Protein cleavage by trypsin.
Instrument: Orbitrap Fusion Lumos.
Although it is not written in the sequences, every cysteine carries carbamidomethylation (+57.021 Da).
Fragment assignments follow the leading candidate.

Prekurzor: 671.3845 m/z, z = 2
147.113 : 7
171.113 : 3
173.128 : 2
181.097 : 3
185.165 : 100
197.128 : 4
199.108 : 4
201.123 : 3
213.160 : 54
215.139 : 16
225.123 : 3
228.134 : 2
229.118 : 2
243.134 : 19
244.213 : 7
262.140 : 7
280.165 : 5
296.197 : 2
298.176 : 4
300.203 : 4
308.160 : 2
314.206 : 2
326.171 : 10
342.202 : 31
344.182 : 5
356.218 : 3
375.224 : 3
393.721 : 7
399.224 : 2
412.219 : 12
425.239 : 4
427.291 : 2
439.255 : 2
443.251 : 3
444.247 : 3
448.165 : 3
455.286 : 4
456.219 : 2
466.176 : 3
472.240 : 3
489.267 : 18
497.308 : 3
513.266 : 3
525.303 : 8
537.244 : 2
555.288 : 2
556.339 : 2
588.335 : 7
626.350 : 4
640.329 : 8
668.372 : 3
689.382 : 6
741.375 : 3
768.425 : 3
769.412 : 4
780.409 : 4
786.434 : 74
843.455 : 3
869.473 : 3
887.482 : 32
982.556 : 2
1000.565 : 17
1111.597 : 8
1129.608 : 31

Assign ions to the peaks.
147.113  y1
171.113  int TP-CO
173.128  int TV-CO
181.097  int TP-H2O
185.165  a2
197.128  int LT-H2O
199.108  int TP
201.123  int TV
213.160  b2
215.139  int LT
225.123  int IE-H2O
228.134  int NI
229.118  int ID
243.134  int IE
262.140  y2
280.165  int PTV-H2O
298.176  int PTV
314.206  a3
326.171  int ELT-H2O
342.202  b3
344.182  int ELT
356.218  int IEL
375.224  y3
393.721  y7²⁺
399.224  int TPTV
412.219  int PTVN
427.291  a4
444.247  y8²⁺
455.286  b4
472.240  y4-NH3
489.267  y4
525.303  int PTVNI
556.339  b5
588.335  y5
640.329  int PTVNID
689.382  y6
768.425  y7-H2O
769.412  y7-NH3
786.434  y7
869.473  y8-H2O
887.482  y8
982.556  y9-H2O
1000.565  y9
1111.597  y10-H2O
1129.608  y10

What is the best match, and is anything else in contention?
  VIELTPTVNIDK [0.99]

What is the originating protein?
Adenylyl cyclase-associated protein (EHI_136150, C4M295), residues 393 to 404 (shared; other genes: 1).

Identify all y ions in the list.
y1, y2, y3, y4, y5, y6, y7, y8, y9 and y10.

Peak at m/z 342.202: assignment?
The peak at m/z 342.202 is the ion b3, which here means the first 3 residues (VIE), charge 1+.

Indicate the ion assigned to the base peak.
m/z 185.165 = a2; the first 2 residues (VI), charge 1+, minus CO.